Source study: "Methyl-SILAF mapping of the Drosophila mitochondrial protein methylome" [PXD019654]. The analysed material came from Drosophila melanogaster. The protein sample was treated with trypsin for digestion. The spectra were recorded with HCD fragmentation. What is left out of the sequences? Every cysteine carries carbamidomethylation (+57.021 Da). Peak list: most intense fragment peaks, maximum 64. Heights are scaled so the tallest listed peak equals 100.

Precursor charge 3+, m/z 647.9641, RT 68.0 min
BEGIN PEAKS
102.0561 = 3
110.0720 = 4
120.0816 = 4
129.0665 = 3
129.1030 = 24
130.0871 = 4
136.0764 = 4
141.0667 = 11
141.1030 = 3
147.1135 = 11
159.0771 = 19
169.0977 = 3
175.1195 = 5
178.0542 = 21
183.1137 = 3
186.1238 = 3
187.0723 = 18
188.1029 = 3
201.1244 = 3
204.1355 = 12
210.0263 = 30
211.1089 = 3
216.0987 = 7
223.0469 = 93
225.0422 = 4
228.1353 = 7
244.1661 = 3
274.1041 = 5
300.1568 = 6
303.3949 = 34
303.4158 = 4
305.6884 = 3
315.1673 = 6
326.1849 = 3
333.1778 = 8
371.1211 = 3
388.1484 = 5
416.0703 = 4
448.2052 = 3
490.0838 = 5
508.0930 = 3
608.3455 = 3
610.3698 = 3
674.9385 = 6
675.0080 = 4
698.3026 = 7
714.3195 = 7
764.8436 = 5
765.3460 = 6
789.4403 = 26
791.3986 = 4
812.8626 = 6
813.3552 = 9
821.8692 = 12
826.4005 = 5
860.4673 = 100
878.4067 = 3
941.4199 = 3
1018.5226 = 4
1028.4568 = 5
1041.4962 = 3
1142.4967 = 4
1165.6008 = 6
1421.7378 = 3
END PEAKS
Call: GEINTGDLNSDKSYDEGK, firm, 99%
Modifications: none
Chemical formula: C79H124N22O35
Calculated monoisotopic mass: 1940.8599 Da
Explained intensity: 32%
Bonds covered: 13 of 17
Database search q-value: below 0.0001
Protein match: NADP-retinol dehydrogenase (CG30491;CG30495, Q7JUS1)
Observed mass: 1940.870 Da
Annotated peaks:
BEGIN PEAKS
102.0561 = 3 (Imm-E)
110.0720 = 4 (none)
120.0816 = 4 (none)
129.0665 = 3 (none)
129.1030 = 24 (y1-H2O)
130.0871 = 4 (y1-NH3)
136.0764 = 4 (Imm-Y)
141.0667 = 11 (none)
141.1030 = 3 (none)
147.1135 = 11 (y1)
159.0771 = 19 (a2)
169.0977 = 3 (none)
175.1195 = 5 (none)
178.0542 = 21 (none)
183.1137 = 3 (none)
186.1238 = 3 (y2-H2O)
187.0723 = 18 (b2)
188.1029 = 3 (none)
201.1244 = 3 (none)
204.1355 = 12 (y2)
210.0263 = 30 (none)
211.1089 = 3 (none)
216.0987 = 7 (none)
223.0469 = 93 (none)
225.0422 = 4 (none)
228.1353 = 7 (none)
244.1661 = 3 (none)
274.1041 = 5 (int TGD)
300.1568 = 6 (b3)
303.3949 = 34 (none)
303.4158 = 4 (none)
305.6884 = 3 (none)
315.1673 = 6 (y3-H2O)
326.1849 = 3 (none)
333.1778 = 8 (y3)
371.1211 = 3 (none)
388.1484 = 5 (int NTGD)
416.0703 = 4 (none)
448.2052 = 3 (y4)
490.0838 = 5 (none)
508.0930 = 3 (none)
608.3455 = 3 (none)
610.3698 = 3 (none)
674.9385 = 6 (none)
675.0080 = 4 (none)
698.3026 = 7 (y6)
714.3195 = 7 (y13 2+)
764.8436 = 5 (y14 2+)
765.3460 = 6 (y14 2+ isotope)
789.4403 = 26 (none)
791.3986 = 4 (none)
812.8626 = 6 (y15-H2O 2+)
813.3552 = 9 (y15-NH3 2+)
821.8692 = 12 (y15 2+)
826.4005 = 5 (y7)
860.4673 = 100 (none)
878.4067 = 3 (y16 2+)
941.4199 = 3 (y8)
1018.5226 = 4 (none)
1028.4568 = 5 (y9)
1041.4962 = 3 (none)
1142.4967 = 4 (y10)
1165.6008 = 6 (none)
1421.7378 = 3 (none)
END PEAKS